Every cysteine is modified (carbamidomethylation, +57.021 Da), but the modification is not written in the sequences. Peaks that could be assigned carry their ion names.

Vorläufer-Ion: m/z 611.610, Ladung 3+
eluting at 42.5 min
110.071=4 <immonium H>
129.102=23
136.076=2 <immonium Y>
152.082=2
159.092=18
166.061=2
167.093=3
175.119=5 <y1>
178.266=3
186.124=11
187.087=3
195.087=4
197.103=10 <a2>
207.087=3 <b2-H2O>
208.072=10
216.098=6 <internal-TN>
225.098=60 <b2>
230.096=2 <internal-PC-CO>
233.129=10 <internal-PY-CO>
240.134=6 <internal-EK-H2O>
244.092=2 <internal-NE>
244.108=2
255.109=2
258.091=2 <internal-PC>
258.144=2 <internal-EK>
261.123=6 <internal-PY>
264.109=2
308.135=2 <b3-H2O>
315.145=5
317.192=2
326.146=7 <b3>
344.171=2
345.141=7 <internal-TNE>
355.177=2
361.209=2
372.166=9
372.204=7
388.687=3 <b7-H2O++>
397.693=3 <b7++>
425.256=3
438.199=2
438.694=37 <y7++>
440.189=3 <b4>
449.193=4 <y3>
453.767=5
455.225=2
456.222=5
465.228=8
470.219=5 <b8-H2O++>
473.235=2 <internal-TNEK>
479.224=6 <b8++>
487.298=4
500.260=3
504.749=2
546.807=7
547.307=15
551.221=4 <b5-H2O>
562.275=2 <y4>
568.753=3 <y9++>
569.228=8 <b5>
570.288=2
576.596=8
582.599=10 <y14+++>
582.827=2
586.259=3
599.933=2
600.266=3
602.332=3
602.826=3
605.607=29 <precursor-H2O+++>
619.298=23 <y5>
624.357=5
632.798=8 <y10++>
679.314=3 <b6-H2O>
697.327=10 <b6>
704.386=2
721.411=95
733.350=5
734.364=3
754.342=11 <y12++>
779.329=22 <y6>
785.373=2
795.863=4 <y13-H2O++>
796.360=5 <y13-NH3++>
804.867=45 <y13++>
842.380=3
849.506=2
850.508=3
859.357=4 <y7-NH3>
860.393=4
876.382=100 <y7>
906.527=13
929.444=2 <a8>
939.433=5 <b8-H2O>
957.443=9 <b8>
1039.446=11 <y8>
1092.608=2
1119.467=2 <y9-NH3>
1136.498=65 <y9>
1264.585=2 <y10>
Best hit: SHTNEKPYPCGLCNR
How sure: 99%
Mods: only the fixed ones
Monoisotopic mass: 1831.8094 Da
Backbone bonds with an ion: 13 of 14
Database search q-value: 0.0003
Protein: Regulatory protein ADR1 (ADR1, P07248)
Location: 125-139
Stretches of unproven order: C13-N14

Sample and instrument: Taxonomy: Saccharomyces cerevisiae. The sample: material: recombinant full-length Sgo1 with condensin holo-complex; treatment: BS3 crosslinking; extract: gel band, GluC then trypsin digest. Cleavage enzyme: trypsin. Data were collected on Orbitrap Fusion Lumos.